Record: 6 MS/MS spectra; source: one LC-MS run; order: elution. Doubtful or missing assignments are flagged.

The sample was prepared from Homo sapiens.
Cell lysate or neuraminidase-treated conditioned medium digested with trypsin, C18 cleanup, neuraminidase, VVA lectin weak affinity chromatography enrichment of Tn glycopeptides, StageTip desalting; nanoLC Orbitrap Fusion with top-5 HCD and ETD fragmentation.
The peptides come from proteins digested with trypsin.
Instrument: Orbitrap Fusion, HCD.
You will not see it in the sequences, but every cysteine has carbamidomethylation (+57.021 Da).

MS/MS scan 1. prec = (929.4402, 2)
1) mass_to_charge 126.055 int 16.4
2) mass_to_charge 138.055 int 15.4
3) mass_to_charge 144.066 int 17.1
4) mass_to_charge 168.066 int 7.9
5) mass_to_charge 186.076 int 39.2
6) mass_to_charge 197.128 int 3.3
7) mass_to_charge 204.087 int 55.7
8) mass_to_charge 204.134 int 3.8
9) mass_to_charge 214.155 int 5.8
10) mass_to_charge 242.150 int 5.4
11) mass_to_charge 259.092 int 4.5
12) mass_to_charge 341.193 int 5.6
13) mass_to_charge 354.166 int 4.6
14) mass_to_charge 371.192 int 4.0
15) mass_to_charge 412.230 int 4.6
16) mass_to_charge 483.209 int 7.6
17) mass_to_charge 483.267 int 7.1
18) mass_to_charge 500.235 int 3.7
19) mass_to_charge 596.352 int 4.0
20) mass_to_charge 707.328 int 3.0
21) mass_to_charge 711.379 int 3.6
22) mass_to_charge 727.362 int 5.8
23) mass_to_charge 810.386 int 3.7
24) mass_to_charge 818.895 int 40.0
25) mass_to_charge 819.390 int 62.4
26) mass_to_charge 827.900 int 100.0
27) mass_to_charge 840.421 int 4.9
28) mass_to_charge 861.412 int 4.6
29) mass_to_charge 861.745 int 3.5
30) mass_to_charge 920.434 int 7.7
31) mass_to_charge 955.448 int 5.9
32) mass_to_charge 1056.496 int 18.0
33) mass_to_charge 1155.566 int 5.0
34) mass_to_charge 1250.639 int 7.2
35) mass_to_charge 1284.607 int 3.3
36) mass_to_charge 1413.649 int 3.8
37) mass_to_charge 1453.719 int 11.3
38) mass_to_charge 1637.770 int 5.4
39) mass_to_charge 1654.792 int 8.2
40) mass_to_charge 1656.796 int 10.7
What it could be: {"QLEEVT(+203.08)DEDIAAHGK": 0.90}
Formula: C77H124N20O33; Calculated monoisotopic mass: 1856.8640 Da; Cleavages seen: 12 of 14; Protein's organism: Homo sapiens
Fragment annotation:
1) mass_to_charge 126.055 int 16.4 assignment ?
2) mass_to_charge 138.055 int 15.4 assignment ox HexNAc fragment
3) mass_to_charge 144.066 int 17.1 assignment ox HexNAc fragment
4) mass_to_charge 168.066 int 7.9 assignment ox HexNAc-2H2O
5) mass_to_charge 186.076 int 39.2 assignment ox HexNAc-H2O
6) mass_to_charge 197.128 int 3.3 assignment ?
7) mass_to_charge 204.087 int 55.7 assignment ox HexNAc
8) mass_to_charge 204.134 int 3.8 assignment y2
9) mass_to_charge 214.155 int 5.8 assignment a2
10) mass_to_charge 242.150 int 5.4 assignment b2
11) mass_to_charge 259.092 int 4.5 assignment internal-EE
12) mass_to_charge 341.193 int 5.6 assignment y3
13) mass_to_charge 354.166 int 4.6 assignment b3-NH3
14) mass_to_charge 371.192 int 4.0 assignment b3
15) mass_to_charge 412.230 int 4.6 assignment y4
16) mass_to_charge 483.209 int 7.6 assignment b4-NH3
17) mass_to_charge 483.267 int 7.1 assignment y5
18) mass_to_charge 500.235 int 3.7 assignment b4
19) mass_to_charge 596.352 int 4.0 assignment y6
20) mass_to_charge 707.328 int 3.0 assignment y13^2
21) mass_to_charge 711.379 int 3.6 assignment y7
22) mass_to_charge 727.362 int 5.8 assignment ?
23) mass_to_charge 810.386 int 3.7 assignment ?
24) mass_to_charge 818.895 int 40.0 assignment ?
25) mass_to_charge 819.390 int 62.4 assignment ?
26) mass_to_charge 827.900 int 100.0 assignment Y0^2
27) mass_to_charge 840.421 int 4.9 assignment y8
28) mass_to_charge 861.412 int 4.6 assignment ?
29) mass_to_charge 861.745 int 3.5 assignment ?
30) mass_to_charge 920.434 int 7.7 assignment ?
31) mass_to_charge 955.448 int 5.9 assignment y9
32) mass_to_charge 1056.496 int 18.0 assignment y10
33) mass_to_charge 1155.566 int 5.0 assignment y11
34) mass_to_charge 1250.639 int 7.2 assignment ?
35) mass_to_charge 1284.607 int 3.3 assignment y12
36) mass_to_charge 1413.649 int 3.8 assignment y13
37) mass_to_charge 1453.719 int 11.3 assignment ?
38) mass_to_charge 1637.770 int 5.4 assignment ?
39) mass_to_charge 1654.792 int 8.2 assignment Y0
40) mass_to_charge 1656.796 int 10.7 assignment ?

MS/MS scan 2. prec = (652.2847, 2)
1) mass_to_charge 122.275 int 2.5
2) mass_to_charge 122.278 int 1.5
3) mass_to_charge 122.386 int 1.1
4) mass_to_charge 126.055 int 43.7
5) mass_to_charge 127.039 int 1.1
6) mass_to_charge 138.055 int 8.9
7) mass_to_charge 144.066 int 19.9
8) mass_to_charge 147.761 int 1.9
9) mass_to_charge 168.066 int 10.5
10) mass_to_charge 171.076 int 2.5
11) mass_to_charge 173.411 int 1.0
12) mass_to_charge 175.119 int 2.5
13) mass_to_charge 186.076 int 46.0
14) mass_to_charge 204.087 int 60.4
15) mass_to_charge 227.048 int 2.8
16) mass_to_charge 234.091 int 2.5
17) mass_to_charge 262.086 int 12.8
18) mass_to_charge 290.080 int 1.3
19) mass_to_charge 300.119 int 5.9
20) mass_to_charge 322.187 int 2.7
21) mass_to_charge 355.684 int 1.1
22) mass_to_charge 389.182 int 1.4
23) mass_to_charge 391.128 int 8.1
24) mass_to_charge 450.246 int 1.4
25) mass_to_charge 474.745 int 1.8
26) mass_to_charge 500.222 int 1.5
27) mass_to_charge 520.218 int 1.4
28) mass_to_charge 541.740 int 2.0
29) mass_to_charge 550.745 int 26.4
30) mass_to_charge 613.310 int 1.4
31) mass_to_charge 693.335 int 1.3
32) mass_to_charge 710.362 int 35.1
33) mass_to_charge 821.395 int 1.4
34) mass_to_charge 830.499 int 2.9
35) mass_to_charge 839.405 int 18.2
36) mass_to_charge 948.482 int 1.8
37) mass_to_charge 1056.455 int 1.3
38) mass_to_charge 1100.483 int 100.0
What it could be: {"T(+203.08)CEPYQFR": 0.90}
Formula: C56H82N14O20S; Calculated monoisotopic mass: 1302.5551 Da; Cleavages seen: 7 of 7; Protein's organism: Homo sapiens
Fragment annotation:
1) mass_to_charge 122.275 int 2.5 assignment ?
2) mass_to_charge 122.278 int 1.5 assignment ?
3) mass_to_charge 122.386 int 1.1 assignment ?
4) mass_to_charge 126.055 int 43.7 assignment ?
5) mass_to_charge 127.039 int 1.1 assignment ?
6) mass_to_charge 138.055 int 8.9 assignment ox HexNAc fragment
7) mass_to_charge 144.066 int 19.9 assignment ox HexNAc fragment
8) mass_to_charge 147.761 int 1.9 assignment ?
9) mass_to_charge 168.066 int 10.5 assignment ox HexNAc-2H2O
10) mass_to_charge 171.076 int 2.5 assignment ?
11) mass_to_charge 173.411 int 1.0 assignment ?
12) mass_to_charge 175.119 int 2.5 assignment y1
13) mass_to_charge 186.076 int 46.0 assignment ox HexNAc-H2O
14) mass_to_charge 204.087 int 60.4 assignment ox HexNAc
15) mass_to_charge 227.048 int 2.8 assignment ?
16) mass_to_charge 234.091 int 2.5 assignment a2
17) mass_to_charge 262.086 int 12.8 assignment b2
18) mass_to_charge 290.080 int 1.3 assignment internal-CE
19) mass_to_charge 300.119 int 5.9 assignment ?
20) mass_to_charge 322.187 int 2.7 assignment y2
21) mass_to_charge 355.684 int 1.1 assignment y5^2
22) mass_to_charge 389.182 int 1.4 assignment internal-PYQ
23) mass_to_charge 391.128 int 8.1 assignment b3
24) mass_to_charge 450.246 int 1.4 assignment y3
25) mass_to_charge 474.745 int 1.8 assignment ?
26) mass_to_charge 500.222 int 1.5 assignment y7^2
27) mass_to_charge 520.218 int 1.4 assignment ?
28) mass_to_charge 541.740 int 2.0 assignment ?
29) mass_to_charge 550.745 int 26.4 assignment Y0^2
30) mass_to_charge 613.310 int 1.4 assignment y4
31) mass_to_charge 693.335 int 1.3 assignment y5-NH3
32) mass_to_charge 710.362 int 35.1 assignment y5
33) mass_to_charge 821.395 int 1.4 assignment y6-H2O
34) mass_to_charge 830.499 int 2.9 assignment ?
35) mass_to_charge 839.405 int 18.2 assignment y6
36) mass_to_charge 948.482 int 1.8 assignment ?
37) mass_to_charge 1056.455 int 1.3 assignment ?
38) mass_to_charge 1100.483 int 100.0 assignment Y0

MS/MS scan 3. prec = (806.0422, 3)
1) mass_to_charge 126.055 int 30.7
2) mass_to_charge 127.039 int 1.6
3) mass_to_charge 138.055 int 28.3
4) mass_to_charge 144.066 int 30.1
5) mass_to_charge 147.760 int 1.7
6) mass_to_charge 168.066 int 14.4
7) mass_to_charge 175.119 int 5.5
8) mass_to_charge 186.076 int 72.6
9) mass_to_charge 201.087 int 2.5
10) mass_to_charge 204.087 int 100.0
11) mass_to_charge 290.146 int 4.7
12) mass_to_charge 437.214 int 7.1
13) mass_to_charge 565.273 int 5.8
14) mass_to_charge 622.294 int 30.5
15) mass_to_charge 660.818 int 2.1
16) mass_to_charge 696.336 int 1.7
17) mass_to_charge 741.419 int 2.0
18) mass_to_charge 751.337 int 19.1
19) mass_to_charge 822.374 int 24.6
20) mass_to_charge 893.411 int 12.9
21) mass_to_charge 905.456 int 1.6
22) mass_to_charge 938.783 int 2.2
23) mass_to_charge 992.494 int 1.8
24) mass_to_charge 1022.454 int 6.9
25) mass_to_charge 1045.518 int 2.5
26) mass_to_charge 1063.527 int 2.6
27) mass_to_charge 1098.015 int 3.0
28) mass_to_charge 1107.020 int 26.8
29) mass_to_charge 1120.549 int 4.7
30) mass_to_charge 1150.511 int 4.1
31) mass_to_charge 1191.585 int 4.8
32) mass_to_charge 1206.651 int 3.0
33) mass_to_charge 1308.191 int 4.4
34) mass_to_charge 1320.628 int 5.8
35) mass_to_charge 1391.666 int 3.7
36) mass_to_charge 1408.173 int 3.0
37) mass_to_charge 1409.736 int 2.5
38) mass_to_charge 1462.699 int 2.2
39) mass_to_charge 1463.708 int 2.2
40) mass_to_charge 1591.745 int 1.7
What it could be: {"KAEATTTTTSAGAEAAEGQFDR and O-linked sugar of composition HexNAc1 (+203.079 Da), position not fixed by the fragments": 0.90}
Fragment annotation:
1) mass_to_charge 126.055 int 30.7 assignment ?
2) mass_to_charge 127.039 int 1.6 assignment ?
3) mass_to_charge 138.055 int 28.3 assignment ox HexNAc fragment
4) mass_to_charge 144.066 int 30.1 assignment ox HexNAc fragment
5) mass_to_charge 147.760 int 1.7 assignment ?
6) mass_to_charge 168.066 int 14.4 assignment ox HexNAc-2H2O
7) mass_to_charge 175.119 int 5.5 assignment y1
8) mass_to_charge 186.076 int 72.6 assignment ox HexNAc-H2O
9) mass_to_charge 201.087 int 2.5 assignment internal-AE
10) mass_to_charge 204.087 int 100.0 assignment ox HexNAc
11) mass_to_charge 290.146 int 4.7 assignment y2
12) mass_to_charge 437.214 int 7.1 assignment y3
13) mass_to_charge 565.273 int 5.8 assignment y4
14) mass_to_charge 622.294 int 30.5 assignment y5
15) mass_to_charge 660.818 int 2.1 assignment b14^2
16) mass_to_charge 696.336 int 1.7 assignment b15^2
17) mass_to_charge 741.419 int 2.0 assignment ?
18) mass_to_charge 751.337 int 19.1 assignment y6
19) mass_to_charge 822.374 int 24.6 assignment y7
20) mass_to_charge 893.411 int 12.9 assignment y8
21) mass_to_charge 905.456 int 1.6 assignment b9
22) mass_to_charge 938.783 int 2.2 assignment ?
23) mass_to_charge 992.494 int 1.8 assignment b10
24) mass_to_charge 1022.454 int 6.9 assignment y9
25) mass_to_charge 1045.518 int 2.5 assignment b11-H2O
26) mass_to_charge 1063.527 int 2.6 assignment b11
27) mass_to_charge 1098.015 int 3.0 assignment ?
28) mass_to_charge 1107.020 int 26.8 assignment Y0^2
29) mass_to_charge 1120.549 int 4.7 assignment b12
30) mass_to_charge 1150.511 int 4.1 assignment y11
31) mass_to_charge 1191.585 int 4.8 assignment b13
32) mass_to_charge 1206.651 int 3.0 assignment ?
33) mass_to_charge 1308.191 int 4.4 assignment ?
34) mass_to_charge 1320.628 int 5.8 assignment b14
35) mass_to_charge 1391.666 int 3.7 assignment b15
36) mass_to_charge 1408.173 int 3.0 assignment ?
37) mass_to_charge 1409.736 int 2.5 assignment ?
38) mass_to_charge 1462.699 int 2.2 assignment b16
39) mass_to_charge 1463.708 int 2.2 assignment b16 isotope
40) mass_to_charge 1591.745 int 1.7 assignment b17

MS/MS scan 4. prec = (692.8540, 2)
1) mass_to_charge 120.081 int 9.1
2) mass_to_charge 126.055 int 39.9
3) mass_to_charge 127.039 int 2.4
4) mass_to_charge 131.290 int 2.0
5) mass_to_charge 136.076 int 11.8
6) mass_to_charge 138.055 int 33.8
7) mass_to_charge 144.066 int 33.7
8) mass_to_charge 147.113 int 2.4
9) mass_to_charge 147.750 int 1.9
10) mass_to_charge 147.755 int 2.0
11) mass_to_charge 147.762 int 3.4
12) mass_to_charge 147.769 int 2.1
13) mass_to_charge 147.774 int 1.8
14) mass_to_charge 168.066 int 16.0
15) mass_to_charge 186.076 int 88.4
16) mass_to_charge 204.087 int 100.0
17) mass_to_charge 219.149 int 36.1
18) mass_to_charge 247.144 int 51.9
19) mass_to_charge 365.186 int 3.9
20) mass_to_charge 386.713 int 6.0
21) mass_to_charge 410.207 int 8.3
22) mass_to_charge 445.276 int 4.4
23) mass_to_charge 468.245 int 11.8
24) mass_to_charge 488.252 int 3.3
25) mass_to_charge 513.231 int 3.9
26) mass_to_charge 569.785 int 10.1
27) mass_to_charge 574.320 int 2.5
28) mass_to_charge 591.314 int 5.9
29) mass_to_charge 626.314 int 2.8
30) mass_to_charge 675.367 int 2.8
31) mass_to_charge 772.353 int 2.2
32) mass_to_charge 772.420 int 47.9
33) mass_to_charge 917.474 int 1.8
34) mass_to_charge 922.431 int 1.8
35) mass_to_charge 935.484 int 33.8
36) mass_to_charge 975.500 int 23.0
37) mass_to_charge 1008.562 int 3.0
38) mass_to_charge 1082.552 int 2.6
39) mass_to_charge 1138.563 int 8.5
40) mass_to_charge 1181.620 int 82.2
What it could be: {"VFYPT(+203.08)ENALK": 0.90}
Formula: C64H97N13O21; Calculated monoisotopic mass: 1383.6922 Da; Cleavages seen: 8 of 9; Protein's organism: Homo sapiens
Fragment annotation:
1) mass_to_charge 120.081 int 9.1 assignment imm. F
2) mass_to_charge 126.055 int 39.9 assignment ?
3) mass_to_charge 127.039 int 2.4 assignment ?
4) mass_to_charge 131.290 int 2.0 assignment ?
5) mass_to_charge 136.076 int 11.8 assignment imm. Y
6) mass_to_charge 138.055 int 33.8 assignment ox HexNAc fragment
7) mass_to_charge 144.066 int 33.7 assignment ox HexNAc fragment
8) mass_to_charge 147.113 int 2.4 assignment y1
9) mass_to_charge 147.750 int 1.9 assignment ?
10) mass_to_charge 147.755 int 2.0 assignment ?
11) mass_to_charge 147.762 int 3.4 assignment ?
12) mass_to_charge 147.769 int 2.1 assignment ?
13) mass_to_charge 147.774 int 1.8 assignment ?
14) mass_to_charge 168.066 int 16.0 assignment ox HexNAc-2H2O
15) mass_to_charge 186.076 int 88.4 assignment ox HexNAc-H2O
16) mass_to_charge 204.087 int 100.0 assignment ox HexNAc
17) mass_to_charge 219.149 int 36.1 assignment a2
18) mass_to_charge 247.144 int 51.9 assignment b2
19) mass_to_charge 365.186 int 3.9 assignment ?
20) mass_to_charge 386.713 int 6.0 assignment y7^2
21) mass_to_charge 410.207 int 8.3 assignment b3
22) mass_to_charge 445.276 int 4.4 assignment y4
23) mass_to_charge 468.245 int 11.8 assignment y8^2
24) mass_to_charge 488.252 int 3.3 assignment ?
25) mass_to_charge 513.231 int 3.9 assignment internal-PTENA
26) mass_to_charge 569.785 int 10.1 assignment ?
27) mass_to_charge 574.320 int 2.5 assignment y5
28) mass_to_charge 591.314 int 5.9 assignment Y0^2
29) mass_to_charge 626.314 int 2.8 assignment internal-PTENAL
30) mass_to_charge 675.367 int 2.8 assignment y6
31) mass_to_charge 772.353 int 2.2 assignment ?
32) mass_to_charge 772.420 int 47.9 assignment y7
33) mass_to_charge 917.474 int 1.8 assignment y8-H2O
34) mass_to_charge 922.431 int 1.8 assignment b8
35) mass_to_charge 935.484 int 33.8 assignment y8
36) mass_to_charge 975.500 int 23.0 assignment ?
37) mass_to_charge 1008.562 int 3.0 assignment ?
38) mass_to_charge 1082.552 int 2.6 assignment y9
39) mass_to_charge 1138.563 int 8.5 assignment ?
40) mass_to_charge 1181.620 int 82.2 assignment Y0

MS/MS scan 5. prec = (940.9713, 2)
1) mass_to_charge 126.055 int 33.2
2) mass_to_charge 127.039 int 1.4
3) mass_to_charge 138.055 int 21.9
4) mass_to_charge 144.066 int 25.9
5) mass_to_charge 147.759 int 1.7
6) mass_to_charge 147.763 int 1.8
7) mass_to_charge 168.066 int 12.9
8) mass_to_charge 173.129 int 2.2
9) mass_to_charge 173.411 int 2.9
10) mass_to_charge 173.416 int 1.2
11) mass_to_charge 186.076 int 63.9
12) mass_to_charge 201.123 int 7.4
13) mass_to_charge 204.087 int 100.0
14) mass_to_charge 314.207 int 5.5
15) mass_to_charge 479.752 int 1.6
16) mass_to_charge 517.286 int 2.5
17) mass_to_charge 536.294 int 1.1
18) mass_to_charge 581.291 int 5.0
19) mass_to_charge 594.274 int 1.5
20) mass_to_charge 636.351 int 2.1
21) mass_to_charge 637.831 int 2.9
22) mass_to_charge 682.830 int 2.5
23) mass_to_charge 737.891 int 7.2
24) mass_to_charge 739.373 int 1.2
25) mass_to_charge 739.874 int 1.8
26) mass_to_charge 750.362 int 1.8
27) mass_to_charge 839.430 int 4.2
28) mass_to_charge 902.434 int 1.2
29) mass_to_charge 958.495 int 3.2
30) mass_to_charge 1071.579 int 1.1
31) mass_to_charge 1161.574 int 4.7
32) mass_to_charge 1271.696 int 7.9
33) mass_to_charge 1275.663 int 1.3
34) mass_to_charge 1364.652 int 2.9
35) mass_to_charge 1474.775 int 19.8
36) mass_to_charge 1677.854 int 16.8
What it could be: no reliable match

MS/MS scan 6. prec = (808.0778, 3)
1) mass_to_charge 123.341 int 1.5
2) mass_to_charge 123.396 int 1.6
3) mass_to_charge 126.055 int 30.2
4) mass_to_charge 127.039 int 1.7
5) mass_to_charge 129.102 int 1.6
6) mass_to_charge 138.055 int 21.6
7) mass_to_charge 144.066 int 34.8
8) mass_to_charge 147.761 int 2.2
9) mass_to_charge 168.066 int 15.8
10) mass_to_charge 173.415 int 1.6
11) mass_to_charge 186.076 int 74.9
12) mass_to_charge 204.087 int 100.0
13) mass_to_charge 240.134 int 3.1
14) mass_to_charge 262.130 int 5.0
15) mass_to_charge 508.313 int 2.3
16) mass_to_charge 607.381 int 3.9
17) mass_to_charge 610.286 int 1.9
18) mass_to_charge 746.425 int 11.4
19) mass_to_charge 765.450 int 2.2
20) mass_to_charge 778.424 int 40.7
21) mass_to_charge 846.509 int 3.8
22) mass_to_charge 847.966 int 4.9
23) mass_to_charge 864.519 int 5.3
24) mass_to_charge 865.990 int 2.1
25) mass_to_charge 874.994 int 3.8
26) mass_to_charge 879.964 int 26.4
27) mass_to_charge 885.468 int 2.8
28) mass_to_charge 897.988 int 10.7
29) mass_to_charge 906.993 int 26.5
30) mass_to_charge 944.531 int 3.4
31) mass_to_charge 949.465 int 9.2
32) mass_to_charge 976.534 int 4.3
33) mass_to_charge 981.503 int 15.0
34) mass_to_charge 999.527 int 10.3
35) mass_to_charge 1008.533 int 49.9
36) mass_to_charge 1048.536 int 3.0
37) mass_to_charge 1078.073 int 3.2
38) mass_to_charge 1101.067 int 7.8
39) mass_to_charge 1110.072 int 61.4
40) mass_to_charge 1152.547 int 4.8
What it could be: no peptide assigned